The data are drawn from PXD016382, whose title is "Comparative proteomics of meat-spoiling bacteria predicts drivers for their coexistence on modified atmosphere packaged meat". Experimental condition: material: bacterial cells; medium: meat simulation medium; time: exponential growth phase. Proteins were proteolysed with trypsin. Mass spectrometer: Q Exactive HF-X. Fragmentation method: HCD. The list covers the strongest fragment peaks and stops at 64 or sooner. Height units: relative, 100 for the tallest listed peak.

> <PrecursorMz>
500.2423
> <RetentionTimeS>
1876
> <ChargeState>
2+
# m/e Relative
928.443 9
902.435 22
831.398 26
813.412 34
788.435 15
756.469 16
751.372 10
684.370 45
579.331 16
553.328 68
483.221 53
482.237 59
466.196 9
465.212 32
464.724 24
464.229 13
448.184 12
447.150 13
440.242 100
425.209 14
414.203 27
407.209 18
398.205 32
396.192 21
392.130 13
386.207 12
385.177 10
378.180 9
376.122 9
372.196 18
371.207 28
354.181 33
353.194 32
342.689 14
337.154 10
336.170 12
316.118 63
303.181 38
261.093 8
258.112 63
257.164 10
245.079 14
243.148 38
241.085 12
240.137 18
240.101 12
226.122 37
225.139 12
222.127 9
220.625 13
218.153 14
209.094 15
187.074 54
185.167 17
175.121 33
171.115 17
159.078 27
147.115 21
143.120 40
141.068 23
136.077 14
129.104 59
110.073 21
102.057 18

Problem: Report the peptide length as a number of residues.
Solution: Residue count: 8.

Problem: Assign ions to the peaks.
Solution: 175.12 [y1], 303.18 [y2], 440.24 [y3], 553.33 [y4], 684.37 [y5], 342.69 [y5^2], 813.41 [y6], 407.21 [y6^2], 928.44 [y7], 464.72 [y7^2], 187.07 [b2], 316.12 [b3], 398.21 [y6-H2O^2], 159.08 [a2], 376.12 [int DEM], 102.06 [E immonium], 110.07 [H immonium]

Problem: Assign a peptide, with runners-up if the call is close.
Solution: ADEMIHQR [99%]

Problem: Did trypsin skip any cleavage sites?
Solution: No.

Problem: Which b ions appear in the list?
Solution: b2 and b3.